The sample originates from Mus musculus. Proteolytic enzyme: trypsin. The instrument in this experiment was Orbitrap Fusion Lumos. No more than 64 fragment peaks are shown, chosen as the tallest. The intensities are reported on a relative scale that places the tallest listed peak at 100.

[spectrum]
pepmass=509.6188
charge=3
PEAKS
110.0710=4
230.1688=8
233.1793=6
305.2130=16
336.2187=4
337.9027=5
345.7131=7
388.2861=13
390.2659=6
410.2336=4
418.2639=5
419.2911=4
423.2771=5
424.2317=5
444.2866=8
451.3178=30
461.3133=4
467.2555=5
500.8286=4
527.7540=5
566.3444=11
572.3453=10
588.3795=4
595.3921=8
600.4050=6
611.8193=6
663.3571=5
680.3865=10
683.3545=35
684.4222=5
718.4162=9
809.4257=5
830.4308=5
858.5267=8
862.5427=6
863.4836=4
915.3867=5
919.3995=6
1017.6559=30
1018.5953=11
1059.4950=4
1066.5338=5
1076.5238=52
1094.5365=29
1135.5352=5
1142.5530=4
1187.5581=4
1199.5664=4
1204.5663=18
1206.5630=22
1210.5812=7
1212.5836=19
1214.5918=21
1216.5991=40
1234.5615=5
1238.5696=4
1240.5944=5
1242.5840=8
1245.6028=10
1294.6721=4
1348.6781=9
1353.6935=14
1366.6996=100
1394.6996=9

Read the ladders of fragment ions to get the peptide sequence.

The precursor's neutral mass is 1525.835 Da, given m/z 509.6188 and charge 3+.

y series read C-terminus first; origin at water plus a proton (19.018):
y1 451.3178: +432.3000 = K(+304.21)
y2 566.3444: +115.0266 = D
y3 680.3865: +114.0421 = N
y4 809.4257: +129.0392 = E
y6 1066.5338: +257.1081 = a gap that fits A + W, or E + Q (order open)
Step from the final y ion to the whole peptide (MH+): 460.31 = R with the terminal +304.21

Here is the b series, read from the N-terminus and starting from a proton (1.007):
b1 461.3133: +460.3060 = R with the terminal +304.21
b3 718.4162: +257.1029 = a gap that fits A + W, or E + Q (order open)
b ion 1076.5238: +358.1076 = a gap that this step does not resolve
Gap from the last b ion to MH+ - H2O: 432.31 = K(+304.21)

Reading, N- to C-terminus: [+304.2071]-R<gap 257.1029>ENDK[+304.2071] (unresolved stretches are given as masses).

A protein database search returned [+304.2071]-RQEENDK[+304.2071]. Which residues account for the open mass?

QE accounts for the 257.1029 gap (calc. 257.101).
Calculated mass 1525.835 Da; observed 1525.835 Da.

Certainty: very high, 99%
Fragment matches: 305.2130: tag ion, 424.2317: b4^2+, 451.3178: y1, 461.3133: b1, 566.3444: y2, 572.3453: b2-NH3, 663.3571: y3-NH3, 680.3865: y3, 718.4162: b3, 809.4257: y4, 830.4308: b4-NH3, 1059.4950: b6-NH3, 1066.5338: y6, 1076.5238: b6